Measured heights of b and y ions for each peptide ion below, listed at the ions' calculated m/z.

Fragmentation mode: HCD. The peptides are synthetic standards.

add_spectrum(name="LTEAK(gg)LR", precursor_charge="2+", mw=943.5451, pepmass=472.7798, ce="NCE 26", peak_list={
    175.119: (5, "y1"),
    215.139: (30, "b2"),
    288.203: (9, "y2"),
    365.714: (2, "y5(2+)"),
    416.238: (23, "y6(2+)"),
    530.341: (13, "y3"),
    601.378: (38, "y4"),
    657.357: (3, "b5"),
    730.421: (100, "y5"),
    831.468: (44, "y6")
})

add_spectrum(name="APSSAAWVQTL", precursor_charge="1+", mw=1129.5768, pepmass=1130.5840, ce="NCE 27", peak_list={
    343.161: (9, "b4"),
    361.208: (17, "y3"),
    414.198: (37, "b5"),
    460.277: (3, "y4"),
    485.235: (48, "b6"),
    646.356: (12, "y5"),
    671.315: (87, "b7"),
    717.393: (4, "y6"),
    770.383: (100, "b8"),
    898.442: (49, "b9"),
    999.489: (24, "b10")
})

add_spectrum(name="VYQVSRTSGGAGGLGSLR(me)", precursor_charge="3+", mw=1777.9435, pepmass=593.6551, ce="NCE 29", peak_list={
    189.135: (3, "y1"),
    263.139: (10, "b2"),
    280.182: (1, "y5(2+)"),
    389.251: (2, "y3"),
    391.198: (9, "b3"),
    446.272: (22, "y4"),
    490.266: (2, "b4"),
    518.265: (1, "b10(2+)"),
    553.783: (1, "b11(2+)"),
    559.356: (3, "y5"),
    582.294: (1, "b12(2+)"),
    601.834: (4, "y13(2+)"),
    610.805: (1, "b13(2+)"),
    616.378: (5, "y6"),
    645.350: (37, "y14(2+)"),
    673.399: (15, "y7"),
    694.884: (57, "y15(2+)"),
    744.436: (2, "y8"),
    758.913: (100, "y16(2+)"),
    801.458: (2, "y9"),
    840.445: (25, "y17(2+)"),
    858.479: (2, "y10"),
    921.479: (1, "b8"),
    945.511: (1, "y11"),
    1035.522: (2, "b10"),
    1046.559: (1, "y12"),
    1106.559: (2, "b11"),
    1220.602: (3, "b13")
})

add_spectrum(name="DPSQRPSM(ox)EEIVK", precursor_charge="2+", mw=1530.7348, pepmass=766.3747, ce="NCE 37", peak_list={
    147.113: (100, "y1"),
    213.087: (12, "b2"),
    246.181: (76, "y2"),
    359.265: (11, "y3"),
    458.203: (9, "b8(2+)"),
    488.308: (8, "y4"),
    522.724: (33, "b9(2+)"),
    584.279: (10, "b5"),
    587.246: (28, "b10(2+)"),
    708.861: (40, "y12(2+)"),
    948.471: (12, "y8"),
    1044.442: (19, "b9"),
    1173.484: (38, "b10"),
    1286.568: (11, "b11")
})